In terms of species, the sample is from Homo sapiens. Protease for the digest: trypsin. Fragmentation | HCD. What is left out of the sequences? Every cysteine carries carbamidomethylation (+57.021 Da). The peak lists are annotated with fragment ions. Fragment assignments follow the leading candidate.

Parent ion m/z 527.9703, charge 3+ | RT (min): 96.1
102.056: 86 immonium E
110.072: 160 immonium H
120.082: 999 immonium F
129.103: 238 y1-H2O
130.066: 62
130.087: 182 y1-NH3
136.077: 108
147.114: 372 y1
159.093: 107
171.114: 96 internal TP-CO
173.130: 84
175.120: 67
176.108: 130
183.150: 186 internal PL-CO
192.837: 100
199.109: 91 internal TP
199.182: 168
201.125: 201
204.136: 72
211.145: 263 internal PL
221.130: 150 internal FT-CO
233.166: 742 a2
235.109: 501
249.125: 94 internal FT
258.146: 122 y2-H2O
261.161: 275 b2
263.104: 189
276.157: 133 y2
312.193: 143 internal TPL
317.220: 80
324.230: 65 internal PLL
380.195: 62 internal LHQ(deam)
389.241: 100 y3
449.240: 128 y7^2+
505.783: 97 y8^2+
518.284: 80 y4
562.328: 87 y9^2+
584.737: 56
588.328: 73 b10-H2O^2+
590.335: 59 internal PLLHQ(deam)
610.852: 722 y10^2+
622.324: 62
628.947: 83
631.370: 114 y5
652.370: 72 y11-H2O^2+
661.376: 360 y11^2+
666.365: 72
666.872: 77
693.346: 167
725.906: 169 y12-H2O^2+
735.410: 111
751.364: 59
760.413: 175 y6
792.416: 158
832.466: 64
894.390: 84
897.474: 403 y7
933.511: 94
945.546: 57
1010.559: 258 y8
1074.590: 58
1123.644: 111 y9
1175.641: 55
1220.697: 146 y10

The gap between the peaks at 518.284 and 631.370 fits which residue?
Observed 113.086, residue mass 113.084, matched to leucine or isoleucine (L/I).

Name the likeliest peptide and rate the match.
{"IFTPLLHQ(deam)IELEK": 0.99}

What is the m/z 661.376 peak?
m/z 661.376 is assigned as y11^2+, that is, the last 11 residues (TPLLHQIELEK), charge 2+.

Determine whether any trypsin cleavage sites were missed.
It has none.